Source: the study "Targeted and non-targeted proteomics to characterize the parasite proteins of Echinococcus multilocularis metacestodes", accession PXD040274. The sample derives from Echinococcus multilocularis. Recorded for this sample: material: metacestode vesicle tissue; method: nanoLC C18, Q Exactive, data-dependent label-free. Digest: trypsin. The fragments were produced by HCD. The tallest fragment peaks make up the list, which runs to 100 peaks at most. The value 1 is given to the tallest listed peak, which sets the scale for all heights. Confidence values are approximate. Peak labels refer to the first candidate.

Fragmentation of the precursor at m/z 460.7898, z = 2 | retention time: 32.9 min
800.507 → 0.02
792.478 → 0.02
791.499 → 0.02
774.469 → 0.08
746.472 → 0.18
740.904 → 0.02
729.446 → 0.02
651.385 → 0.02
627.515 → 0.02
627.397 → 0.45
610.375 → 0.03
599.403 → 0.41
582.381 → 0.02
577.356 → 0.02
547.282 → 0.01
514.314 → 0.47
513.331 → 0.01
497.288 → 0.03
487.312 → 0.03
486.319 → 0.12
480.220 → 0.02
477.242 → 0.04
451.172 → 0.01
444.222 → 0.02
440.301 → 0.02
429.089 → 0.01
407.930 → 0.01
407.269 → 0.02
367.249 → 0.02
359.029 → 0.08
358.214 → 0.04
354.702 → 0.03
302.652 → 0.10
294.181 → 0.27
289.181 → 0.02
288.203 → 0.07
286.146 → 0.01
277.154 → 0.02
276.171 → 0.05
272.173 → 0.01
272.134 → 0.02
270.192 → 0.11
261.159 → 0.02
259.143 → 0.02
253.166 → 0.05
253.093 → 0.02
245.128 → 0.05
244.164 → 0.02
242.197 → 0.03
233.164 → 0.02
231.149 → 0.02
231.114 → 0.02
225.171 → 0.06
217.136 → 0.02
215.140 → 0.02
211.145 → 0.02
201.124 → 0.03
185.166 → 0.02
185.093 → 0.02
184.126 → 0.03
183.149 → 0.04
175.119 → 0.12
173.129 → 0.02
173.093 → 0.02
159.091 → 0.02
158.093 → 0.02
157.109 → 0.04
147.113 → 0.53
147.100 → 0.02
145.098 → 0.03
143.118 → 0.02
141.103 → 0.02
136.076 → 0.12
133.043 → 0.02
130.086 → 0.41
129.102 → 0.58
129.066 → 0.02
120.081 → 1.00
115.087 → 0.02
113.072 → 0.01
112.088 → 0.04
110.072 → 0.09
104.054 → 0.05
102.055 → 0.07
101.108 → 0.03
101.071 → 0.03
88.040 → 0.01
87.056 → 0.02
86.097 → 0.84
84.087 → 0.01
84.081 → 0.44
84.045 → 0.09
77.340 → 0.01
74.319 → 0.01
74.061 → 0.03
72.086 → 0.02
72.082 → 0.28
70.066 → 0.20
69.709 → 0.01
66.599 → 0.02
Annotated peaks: y1 +K (147.113), y2 +F (294.181), y3 +L (407.269), y5 +PF (651.385), b2 +RL (270.192), b3 +P (367.249), b4 +F (514.314), b5 +L (627.397), b6 +F (774.469), y1-18 (129.102), y1-17 (130.086), y2-18 (276.171), y2-17 (277.154), b2-17 (253.166), b4-17 (497.288), b5-17 (610.375), a2 (242.197), a4 (486.319), a5 (599.403), a6 (746.472), int. LP-28 (183.149), int. LP (211.145), int. FL-28 (233.164), int. PF (245.128), int. FL (261.159), int. LPF (358.214), P immonium (70.066), K-17 immonium (84.081), L/I immonium (86.097), K immonium (101.108), R-17 immonium (112.088), F immonium (120.081)
Possible peptides:
1) RLPFLFK | 0.99
Calculated mass: 919.5644 Da
Error: +0.7 ppm
Bonds covered: 5 of 6
Protein match: Probable mannose-6-phosphate isomerase (PMIH, Q9GP38)